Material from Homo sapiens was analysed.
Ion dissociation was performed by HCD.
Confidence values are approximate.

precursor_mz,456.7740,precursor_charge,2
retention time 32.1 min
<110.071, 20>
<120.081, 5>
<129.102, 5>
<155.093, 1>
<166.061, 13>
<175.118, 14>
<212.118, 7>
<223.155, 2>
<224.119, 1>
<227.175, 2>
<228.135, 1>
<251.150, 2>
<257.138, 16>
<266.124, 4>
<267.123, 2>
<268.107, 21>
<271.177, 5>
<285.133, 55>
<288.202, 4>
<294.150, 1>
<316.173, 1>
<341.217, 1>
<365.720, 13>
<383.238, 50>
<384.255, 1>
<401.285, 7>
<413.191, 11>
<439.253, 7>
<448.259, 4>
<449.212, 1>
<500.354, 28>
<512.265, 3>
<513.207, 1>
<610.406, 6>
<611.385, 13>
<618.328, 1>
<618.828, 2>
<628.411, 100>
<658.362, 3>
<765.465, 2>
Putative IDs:
- FHQVIIR [confident, 98%]
Modified residues: none; Molecular formula: C43H69N13O9; Mass error: -0.7 ppm; Observed mass: 911.533 Da
Peak labels:
  110.071 Imm-H
  120.081 Imm-F
  175.118 y1
  227.175 int. II
  228.135 int. QV
  257.138 a2
  266.124 int. HQ
  267.123 b2-H2O
  271.177 y2-NH3
  285.133 b2
  288.202 y2
  341.217 int. QVI
  383.238 y6^2+
  384.255 y3-NH3
  401.285 y3
  413.191 b3
  448.259 precursor-NH3^2+
  500.354 y4
  611.385 y5-NH3
  628.411 y5
  765.465 y6